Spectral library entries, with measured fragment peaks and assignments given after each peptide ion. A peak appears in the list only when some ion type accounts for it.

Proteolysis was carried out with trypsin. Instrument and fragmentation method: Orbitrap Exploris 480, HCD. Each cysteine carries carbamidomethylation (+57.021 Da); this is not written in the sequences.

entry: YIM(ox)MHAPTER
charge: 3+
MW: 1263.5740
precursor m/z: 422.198
ProductMz  height  Ion
102.06  0.03  E immonium
110.07  0.16  H immonium
136.08  1.00  Y immonium
171.11  0.04  internal PT-CO
175.12  0.13  y1
199.11  0.03  internal PT
209.10  0.04  internal HA
249.16  0.29  a2
251.63  0.10  y4(2+)
261.13  0.04  internal IM(ox)
277.16  0.04  b2
346.65  0.04  b5(2+)
355.68  0.20  y6(2+)
405.21  0.04  y3
416.14  0.06  internal M(ox)MH
424.19  0.03  b3
462.72  0.10  y8-CH4SO(2+)
494.72  0.28  y8(2+)
502.26  0.39  y4
519.26  0.11  y9-CH4SO(2+)
551.26  0.11  y9(2+)
573.30  0.23  y5
710.36  0.17  y6
841.40  0.09  y7
Posterior probability: 98%

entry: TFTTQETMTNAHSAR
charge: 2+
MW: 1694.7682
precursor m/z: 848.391
ProductMz  height  Ion
101.07  0.09  Q immonium
175.11  0.05  internal TT-CO
175.12  0.11  y1
185.09  0.12  internal TT-H2O
203.10  0.08  internal TT
221.13  0.78  a2
230.11  0.12  internal TQ
246.16  0.08  y2
249.12  0.58  b2
258.11  0.07  internal QE
313.15  0.08  internal TTQ-H2O
331.16  0.08  internal TTQ
332.16  0.15  b3-H2O
333.19  0.29  y3
350.17  0.20  b3
359.16  0.08  internal TQE
433.21  0.22  b4-H2O
451.22  0.04  b4
460.20  0.08  internal TTQE
470.25  0.27  y4
541.28  0.17  y5
561.27  0.09  b5-H2O
579.28  0.05  b5
614.28  0.10  y11-H2O(2+)
614.77  0.18  y11-NH3(2+)
623.29  0.12  y11(2+)
655.33  0.24  y6
664.81  0.08  y12-H2O(2+)
673.81  0.23  y12(2+)
690.31  0.07  b6-H2O
708.32  0.06  b6
715.33  0.13  y13-H2O(2+)
724.33  0.33  y13(2+)
756.38  0.48  y7
791.36  0.06  b7-H2O
797.87  0.05  y14(2+)
839.39  0.22  precursor-H2O(2+)
887.42  0.53  y8
970.45  0.04  y9-H2O
971.44  0.06  y9-NH3
988.46  1.00  y9
1099.50  0.11  y10-H2O
1100.49  0.08  y10-NH3
1117.51  0.92  y10
1226.53  0.04  b11
1227.55  0.07  y11-H2O
1228.54  0.14  y11-NH3
1245.56  0.52  y11
1346.61  0.38  y12
1363.60  0.05  b12
1430.62  0.05  y13-NH3
1447.66  0.29  y13
Posterior probability: 99%

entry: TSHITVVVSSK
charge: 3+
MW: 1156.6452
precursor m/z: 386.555
ProductMz  height  Ion
110.07  0.16  H immonium
129.10  0.31  y1-H2O
130.09  0.15  y1-NH3
147.11  0.35  y1
171.15  0.15  internal VV-CO
187.11  0.08  internal VS
187.14  0.09  internal IT-CO
197.13  0.07  internal IT-H2O
199.14  0.13  internal VV
210.63  0.06  y4(2+)
215.14  0.10  internal IT
216.13  0.11  y2-H2O
225.10  0.09  internal SH
234.14  0.47  y2
251.15  0.07  internal HI
261.64  0.06  b5-H2O(2+)
270.64  0.07  b5(2+)
303.16  0.06  y3-H2O
308.13  0.08  b3-H2O
321.18  1.00  y3
326.15  0.30  b3
402.24  0.08  y4-H2O
420.25  0.97  y4
439.23  0.22  b4
519.31  0.45  y5
522.27  0.43  b5-H2O
540.28  0.40  b5
621.34  0.43  b6-H2O
639.35  0.30  b6
738.42  0.09  b7
Posterior probability: 99%

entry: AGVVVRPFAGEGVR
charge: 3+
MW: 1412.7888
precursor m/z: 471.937
ProductMz  height  Ion
101.07  0.04  a2
102.05  0.01  E immonium
112.09  0.01  R-NH3 immonium
120.08  0.05  F immonium
129.07  0.07  b2
129.10  0.08  internal GV-CO
157.10  0.03  internal GV
158.09  0.02  y1-NH3
171.15  0.09  internal VV-CO
175.12  0.08  y1
199.14  0.03  internal VV
200.14  0.01  a3
228.13  0.13  b3
299.21  0.02  a4
327.20  0.02  b4
331.21  0.07  y3
355.25  0.03  internal VVR
416.72  0.02  y8(2+)
460.25  0.01  y4
486.26  0.02  y9-NH3(2+)
494.77  0.08  y9(2+)
517.27  0.05  y5
535.30  0.01  y10-H2O(2+)
544.30  0.59  y10(2+)
588.31  0.02  y6
593.84  1.00  y11(2+)
643.37  0.16  y12(2+)
671.88  0.36  y13(2+)
735.38  0.01  y7
826.49  0.01  b8
832.43  0.14  y8
971.51  0.01  y9-NH3
1070.58  0.01  y10-NH3
Posterior probability: 99%

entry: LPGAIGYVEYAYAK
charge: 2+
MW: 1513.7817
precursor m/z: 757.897
ProductMz  height  Ion
102.05  0.04  E immonium
127.09  0.03  internal PG-CO
129.10  0.16  y1-H2O
130.09  0.09  y1-NH3
136.08  0.36  Y immonium
147.11  0.22  y1
155.08  0.26  internal PG
183.15  0.25  a2
200.14  0.04  y2-H2O
211.14  0.15  b2
218.15  0.22  y2
226.12  0.68  internal PGA
235.11  0.03  internal YA
242.15  0.03  internal GAI
268.16  0.15  b3
311.21  0.55  a4
339.20  0.63  b4
381.21  0.20  y3
396.22  0.08  internal PGAIG
424.29  0.19  a5
449.20  0.03  internal GYVE
452.25  0.12  y4
452.29  0.13  b5
481.31  0.03  a6
509.31  0.03  b6
559.29  0.09  internal PGAIGY
615.31  0.16  y5
672.37  0.03  b7
692.35  0.02  y13-H2O(2+)
701.36  0.71  y13(2+)
744.36  0.16  y6
771.44  0.03  b8
843.42  0.21  y7
900.48  0.08  b9
1006.49  0.19  y8
1063.51  1.00  y9
1134.58  0.07  b11
1176.59  0.34  y10
1247.63  0.10  y11
1304.65  0.35  y12
1401.70  0.06  y13
Posterior probability: 99%

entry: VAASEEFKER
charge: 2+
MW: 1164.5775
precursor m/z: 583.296
ProductMz  height  Ion
102.05  0.04  E immonium
115.09  0.05  internal AA-CO
143.08  0.07  internal AA
143.12  0.62  a2
159.08  0.06  internal AS
171.11  0.85  b2
175.12  0.18  y1
217.08  0.04  internal SE
230.11  0.03  internal AAS
242.15  0.16  b3
304.16  0.07  y2
311.17  0.06  b4-H2O
410.20  0.04  y6-H2O(2+)
419.21  0.07  y6(2+)
432.26  0.09  y3
453.72  0.04  y7-H2O(2+)
462.72  0.40  y7(2+)
489.24  0.11  y8-H2O(2+)
498.24  0.70  y8(2+)
524.76  0.09  y9-H2O(2+)
533.76  0.70  y9(2+)
574.30  0.09  precursor-H2O(2+)
579.33  0.23  y4
708.37  0.33  y5
819.40  0.03  y6-H2O
837.41  0.30  y6
924.44  0.72  y7
977.47  0.05  y8-H2O
995.48  1.00  y8
1048.51  0.03  y9-H2O
1066.52  0.32  y9
Posterior probability: 99%